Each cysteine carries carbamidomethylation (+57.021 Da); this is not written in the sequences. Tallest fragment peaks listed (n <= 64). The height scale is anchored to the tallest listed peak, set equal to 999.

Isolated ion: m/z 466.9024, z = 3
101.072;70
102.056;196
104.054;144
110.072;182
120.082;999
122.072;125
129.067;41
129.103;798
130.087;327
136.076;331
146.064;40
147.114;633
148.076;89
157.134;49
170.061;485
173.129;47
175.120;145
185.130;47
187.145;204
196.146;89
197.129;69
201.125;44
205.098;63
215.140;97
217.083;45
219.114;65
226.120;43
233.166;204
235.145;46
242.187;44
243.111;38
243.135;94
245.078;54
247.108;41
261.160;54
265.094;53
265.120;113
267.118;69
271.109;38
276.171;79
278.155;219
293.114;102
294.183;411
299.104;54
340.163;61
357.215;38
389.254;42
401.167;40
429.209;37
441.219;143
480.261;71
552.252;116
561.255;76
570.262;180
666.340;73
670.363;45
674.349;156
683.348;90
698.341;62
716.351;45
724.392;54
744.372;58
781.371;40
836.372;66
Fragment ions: 147.114 y_1+ +K; 278.155 y_2+ +M; 441.219 y_3+ +Y; 570.262 y_4+ +E; 683.348 y_5+ +L; 429.209 y_10+++; 242.187 b_2+ +LK; 357.215 b_3+ +D; 716.351 b_6+ +EET; 129.103 y_1-H2O+; 130.087 y_1-NH3+; 552.252 y_4-H2O+; 698.341 b_6-H2O+; 102.056 imm E; 104.054 imm M; 136.076 imm Y
Best hit: LKDEETLEYMK
Match confidence: firm, 99%
PTMs: none | Monoisotopic mass: 1397.6748 Da | Mass error: +7.5 ppm | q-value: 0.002 | Protein: Protein-transporting protein (SEC63, A0A1D8PSM6) | Location: 466-476 | Organism: Candida albicans | Neutral mass: 1397.685 Da | Order not shown by the fragments: E4-T6

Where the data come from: Material from Candida albicans was analysed. Sample details: material: isolated mitochondria; extract: FASP trypsin digest. Enzymatic digestion was performed using trypsin. Instrument: LTQ Orbitrap Elite (fragmentation by HCD).